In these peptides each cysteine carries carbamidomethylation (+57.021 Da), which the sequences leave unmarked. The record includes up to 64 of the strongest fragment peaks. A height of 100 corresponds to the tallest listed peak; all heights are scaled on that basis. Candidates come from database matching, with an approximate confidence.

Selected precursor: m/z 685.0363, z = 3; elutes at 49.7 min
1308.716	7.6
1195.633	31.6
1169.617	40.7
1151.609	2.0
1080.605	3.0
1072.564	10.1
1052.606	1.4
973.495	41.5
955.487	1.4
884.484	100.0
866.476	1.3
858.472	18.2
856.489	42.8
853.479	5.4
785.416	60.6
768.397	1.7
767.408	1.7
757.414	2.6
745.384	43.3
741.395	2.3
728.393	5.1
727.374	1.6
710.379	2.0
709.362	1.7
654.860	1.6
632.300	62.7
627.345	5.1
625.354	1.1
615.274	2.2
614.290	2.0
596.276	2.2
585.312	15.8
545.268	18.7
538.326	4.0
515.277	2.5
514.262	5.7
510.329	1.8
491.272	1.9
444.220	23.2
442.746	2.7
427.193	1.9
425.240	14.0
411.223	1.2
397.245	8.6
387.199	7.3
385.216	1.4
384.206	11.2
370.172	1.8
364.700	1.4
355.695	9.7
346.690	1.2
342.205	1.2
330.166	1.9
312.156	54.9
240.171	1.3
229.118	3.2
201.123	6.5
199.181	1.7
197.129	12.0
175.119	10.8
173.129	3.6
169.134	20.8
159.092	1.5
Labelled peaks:
  175.119 y1
  387.199 y3
  444.220 y4
  545.268 y5
  632.300 y6
  745.384 y7
  858.472 y8
  973.495 y9
  1072.564 y10
  1169.617 y11
  585.312 y11++
  385.216 b3
  514.262 b4
  627.345 b5
  728.393 b6
  364.700 b6++
  785.416 b7
  884.484 b8
  442.746 b8++
  491.272 b9++
  1080.605 b10
  1195.633 b11
  1308.716 b12
  654.860 b12++
  370.172 y3-NH3
  427.193 y4-NH3
  614.290 y6-H2O
  615.274 y6-NH3
  727.374 y7-H2O
  955.487 y9-H2O
  1151.609 y11-H2O
  710.379 b6-H2O
  355.695 b6-H2O++
  767.408 b7-H2O
  384.206 b7-H2O++
  866.476 b8-H2O
  757.414 a7
  856.489 a8
  1052.606 a10
  169.134 internal VP-CO
  173.129 internal IS-CO
  197.129 internal VP
  201.123 internal IS
  229.118 internal VE
  312.156 internal PVD
  342.205 internal DII
  411.223 internal VPVD
  425.240 internal PVDI
  538.326 internal PVDII
  625.354 internal PVDIIS
Peptide: RVEELTGVPVDIISTGPDR
Reliability: 99%
Chemical formula: C88H149N25O31
Monoisotopic mass: 2052.0851 Da
Share of listed intensity explained: 96%
Bond coverage: 15 of 18
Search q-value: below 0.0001
Observed mass: 2052.087 Da
Residues whose order the peaks leave open: R1-E3, P17-D18

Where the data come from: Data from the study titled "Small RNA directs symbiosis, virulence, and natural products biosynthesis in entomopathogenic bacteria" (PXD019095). The material is from Photorhabdus laumondii. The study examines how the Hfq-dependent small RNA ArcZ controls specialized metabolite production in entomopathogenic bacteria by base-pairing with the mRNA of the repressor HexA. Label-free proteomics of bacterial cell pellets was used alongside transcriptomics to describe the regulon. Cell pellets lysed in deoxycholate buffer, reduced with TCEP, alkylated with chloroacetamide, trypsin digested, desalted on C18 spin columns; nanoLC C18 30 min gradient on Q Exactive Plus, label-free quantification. Digestion protease: trypsin.